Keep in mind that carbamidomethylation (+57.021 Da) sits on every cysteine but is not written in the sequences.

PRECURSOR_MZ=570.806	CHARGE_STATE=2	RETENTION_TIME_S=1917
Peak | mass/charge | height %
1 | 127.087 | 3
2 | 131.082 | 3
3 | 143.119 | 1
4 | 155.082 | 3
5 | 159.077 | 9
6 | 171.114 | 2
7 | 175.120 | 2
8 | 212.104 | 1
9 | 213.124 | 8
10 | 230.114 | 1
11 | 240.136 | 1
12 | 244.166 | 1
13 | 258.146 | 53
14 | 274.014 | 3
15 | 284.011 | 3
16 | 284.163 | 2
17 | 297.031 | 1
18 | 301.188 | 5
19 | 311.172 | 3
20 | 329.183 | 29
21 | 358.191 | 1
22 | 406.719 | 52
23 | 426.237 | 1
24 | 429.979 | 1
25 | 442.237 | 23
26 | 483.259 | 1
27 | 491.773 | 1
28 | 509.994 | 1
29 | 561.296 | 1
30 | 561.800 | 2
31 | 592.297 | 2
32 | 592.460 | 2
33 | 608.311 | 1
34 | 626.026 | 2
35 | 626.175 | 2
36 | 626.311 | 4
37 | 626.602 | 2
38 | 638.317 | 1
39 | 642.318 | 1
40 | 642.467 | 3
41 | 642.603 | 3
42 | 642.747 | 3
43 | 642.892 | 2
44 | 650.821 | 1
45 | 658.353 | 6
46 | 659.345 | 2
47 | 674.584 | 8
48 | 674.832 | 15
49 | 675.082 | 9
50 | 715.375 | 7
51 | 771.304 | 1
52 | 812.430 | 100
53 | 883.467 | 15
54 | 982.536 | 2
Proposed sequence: SAVAPGPSALDR 0.99
Monoisotopic mass: 1139.5935 Da | Matched intensity: 79% | Taxon: Homo sapiens | Precursor neutral mass: 1139.597 Da
Assignments:
m/z 127.087: internal PG-CO
m/z 131.082: a(2)
m/z 143.119: internal AV-CO
m/z 155.082: internal PG
m/z 159.077: b(2)
m/z 171.114: internal AV
m/z 175.120: y(1)
m/z 240.136: b(3)-H2O
m/z 258.146: b(3)
m/z 301.188: a(4)
m/z 311.172: b(4)-H2O
m/z 329.183: b(4)
m/z 358.191: y(7)²⁺
m/z 406.719: y(8)²⁺
m/z 426.237: b(5)
m/z 442.237: y(9)²⁺
m/z 483.259: b(6)
m/z 491.773: y(10)²⁺
m/z 561.296: y(5)
m/z 561.800: prec-H2O²⁺
m/z 658.353: y(6)
m/z 715.375: y(7)
m/z 812.430: y(8)
m/z 883.467: y(9)
m/z 982.536: y(10)

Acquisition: This sample is of Homo sapiens origin. Ion dissociation was performed by HCD.